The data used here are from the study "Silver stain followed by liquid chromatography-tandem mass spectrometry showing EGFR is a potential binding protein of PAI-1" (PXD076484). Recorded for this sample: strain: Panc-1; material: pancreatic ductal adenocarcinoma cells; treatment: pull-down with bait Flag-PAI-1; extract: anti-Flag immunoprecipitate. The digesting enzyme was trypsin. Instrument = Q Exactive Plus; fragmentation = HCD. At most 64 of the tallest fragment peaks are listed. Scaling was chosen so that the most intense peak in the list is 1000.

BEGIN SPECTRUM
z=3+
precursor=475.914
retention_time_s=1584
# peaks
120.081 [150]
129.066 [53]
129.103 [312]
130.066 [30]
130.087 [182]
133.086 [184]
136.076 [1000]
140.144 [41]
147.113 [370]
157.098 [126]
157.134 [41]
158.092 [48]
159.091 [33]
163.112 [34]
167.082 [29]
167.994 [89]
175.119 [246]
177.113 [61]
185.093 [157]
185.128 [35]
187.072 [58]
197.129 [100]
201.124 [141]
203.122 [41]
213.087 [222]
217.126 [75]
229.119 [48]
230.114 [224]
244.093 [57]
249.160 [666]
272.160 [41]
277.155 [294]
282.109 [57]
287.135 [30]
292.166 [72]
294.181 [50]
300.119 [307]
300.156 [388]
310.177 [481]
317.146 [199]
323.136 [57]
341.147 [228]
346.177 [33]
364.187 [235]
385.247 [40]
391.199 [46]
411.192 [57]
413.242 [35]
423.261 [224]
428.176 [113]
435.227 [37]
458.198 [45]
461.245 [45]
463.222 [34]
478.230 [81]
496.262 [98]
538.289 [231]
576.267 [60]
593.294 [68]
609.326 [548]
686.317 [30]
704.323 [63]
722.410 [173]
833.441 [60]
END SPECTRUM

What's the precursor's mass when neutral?
(m/z − 1.00728) × 3 = 1424.720 Da.

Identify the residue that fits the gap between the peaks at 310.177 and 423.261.
The step is 113.084; leucine or isoleucine (L/I) has residue mass 113.084 and matches it.

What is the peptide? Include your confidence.
YISPDQLADLYK, confident, 99%

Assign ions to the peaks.
| m/z | ion |
|---|---|
| 136.076 | Y immonium |
| 249.160 | a2 |
| 609.326 | y5 |
| 310.177 | y2 |
| 300.156 | int. LAD |
| 147.113 | y1 |
| 129.103 | y1-H2O |
| 300.119 | int. SPD |
| 277.155 | b2 |
| 364.187 | b3 |
| 538.289 | y4 |
| 341.147 | int. PDQ |
| 423.261 | y3 |
| 213.087 | int. PD |
| 130.087 | y1-NH3 |
| 722.410 | y6 |
| 185.093 | int. SP |
| 201.124 | int. IS |
| 157.098 | int. SP-CO |
| 428.176 | int. SPDQ |
| 292.166 | y2-H2O |
| 704.323 | b6 |
| 833.441 | y7-NH3 |
| 576.267 | b5 |
| 187.072 | int. AD |
| 244.093 | int. DQ |
| 282.109 | int. SPD-H2O |
| 229.119 | int. DL |
| 461.245 | b4 |
| 157.134 | int. LA-CO |
| 413.242 | int. LADL |
| 185.128 | int. LA |
| 463.222 | int. ADLY |
| 346.177 | b3-H2O |
| 686.317 | b6-H2O |
| 167.082 | int. SP-H2O |

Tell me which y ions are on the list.
y1, y2, y3, y4, y5 and y6.

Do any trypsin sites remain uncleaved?
No missed cleavages.

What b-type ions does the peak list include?
b2, b3, b4, b5 and b6.